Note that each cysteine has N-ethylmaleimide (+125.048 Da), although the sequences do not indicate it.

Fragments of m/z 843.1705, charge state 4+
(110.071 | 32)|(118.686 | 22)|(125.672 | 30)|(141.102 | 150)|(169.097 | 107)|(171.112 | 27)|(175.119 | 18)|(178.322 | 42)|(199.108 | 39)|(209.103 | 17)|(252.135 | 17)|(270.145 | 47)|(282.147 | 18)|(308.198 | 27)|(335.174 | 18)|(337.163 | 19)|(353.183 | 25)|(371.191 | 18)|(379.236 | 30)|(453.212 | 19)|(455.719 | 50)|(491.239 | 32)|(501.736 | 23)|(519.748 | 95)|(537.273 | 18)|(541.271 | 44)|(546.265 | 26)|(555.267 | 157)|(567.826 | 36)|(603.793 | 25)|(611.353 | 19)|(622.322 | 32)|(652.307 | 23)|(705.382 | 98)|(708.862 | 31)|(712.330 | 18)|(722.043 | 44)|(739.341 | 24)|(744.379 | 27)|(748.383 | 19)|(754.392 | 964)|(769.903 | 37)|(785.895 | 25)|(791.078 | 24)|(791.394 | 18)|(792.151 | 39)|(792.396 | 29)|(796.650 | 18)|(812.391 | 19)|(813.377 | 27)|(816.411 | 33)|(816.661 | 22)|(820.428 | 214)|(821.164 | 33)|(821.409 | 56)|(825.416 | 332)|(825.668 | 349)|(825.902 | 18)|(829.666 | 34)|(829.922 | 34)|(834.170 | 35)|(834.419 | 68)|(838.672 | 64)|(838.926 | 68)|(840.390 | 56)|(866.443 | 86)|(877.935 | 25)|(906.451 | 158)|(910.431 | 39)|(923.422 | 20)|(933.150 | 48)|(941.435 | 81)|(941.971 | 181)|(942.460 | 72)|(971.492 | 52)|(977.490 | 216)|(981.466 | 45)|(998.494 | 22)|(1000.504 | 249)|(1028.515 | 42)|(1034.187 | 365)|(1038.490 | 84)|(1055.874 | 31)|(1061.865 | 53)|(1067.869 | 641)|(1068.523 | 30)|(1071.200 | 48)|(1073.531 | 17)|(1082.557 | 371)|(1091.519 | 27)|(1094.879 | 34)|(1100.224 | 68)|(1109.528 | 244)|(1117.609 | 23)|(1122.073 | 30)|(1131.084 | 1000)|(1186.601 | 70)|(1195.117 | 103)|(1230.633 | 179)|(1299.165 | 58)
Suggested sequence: APTTSDSLHAQPPLAAGDTESTSPSPAPSPGLRR
ID confidence: 99%
PTMs: none | Chemical formula: C142H229N43O52 | Theoretical neutral mass: 3368.6597 Da | Error: -2.0 ppm | Backbone bonds with an ion: 20 of 33 | Protein's organism: Rhodotorula toruloides
Fragment matches: {"110.07": "imm H", "141.10": "a2", "169.10": "b2", "171.11": "internal GL", "175.12": "y1", "199.11": "internal PT", "209.10": "internal HA", "252.14": "b3-H2O", "270.15": "b3", "282.15": "internal PSP", "308.20": "internal PPL", "337.16": "internal HAQ", "353.18": "b4-H2O", "371.19": "b4", "379.24": "internal PPLA", "453.21": "internal DSLH", "455.72": "b9^2+", "491.24": "b10^2+", "546.27": "b11-H2O^2+", "555.27": "b11^2+", "567.83": "y11^2+", "603.79": "b12^2+", "705.38": "y14^2+", "708.86": "b14^2+", "722.04": "y22^3+", "744.38": "b15^2+", "754.39": "y23^3+", "769.90": "y15^2+", "820.43": "y16^2+", "825.42": "y33^4+", "825.67": "y33^4+ 13C", "838.67": "p-H2O^4+", "838.93": "p-NH3^4+", "866.44": "y26^3+", "877.94": "y17^2+", "906.45": "y18^2+", "910.43": "b9", "933.15": "y28^3+", "941.97": "y19^2+", "971.49": "y29^3+", "977.49": "y20^2+", "981.47": "b10", "1000.50": "y30^3+", "1034.19": "y31^3+", "1067.87": "y32^3+", "1082.56": "y22^2+", "1091.52": "b11-H2O", "1100.22": "y33^3+", "1109.53": "b11", "1117.61": "y11-NH3", "1122.07": "y23-H2O^2+", "1131.08": "y23^2+", "1186.60": "y24-NH3^2+", "1195.12": "y24^2+", "1230.63": "y25^2+", "1299.17": "y26^2+"}

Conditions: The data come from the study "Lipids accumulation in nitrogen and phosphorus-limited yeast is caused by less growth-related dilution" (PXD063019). The study's record names Yarrowia lipolytica and Rhodotorula toruloides. Sample details: strain: IFO0880; material: cells; method: label-free data-dependent acquisition, Orbitrap Fusion Lumos. The protease here was trypsin. The spectra were recorded with HCD fragmentation.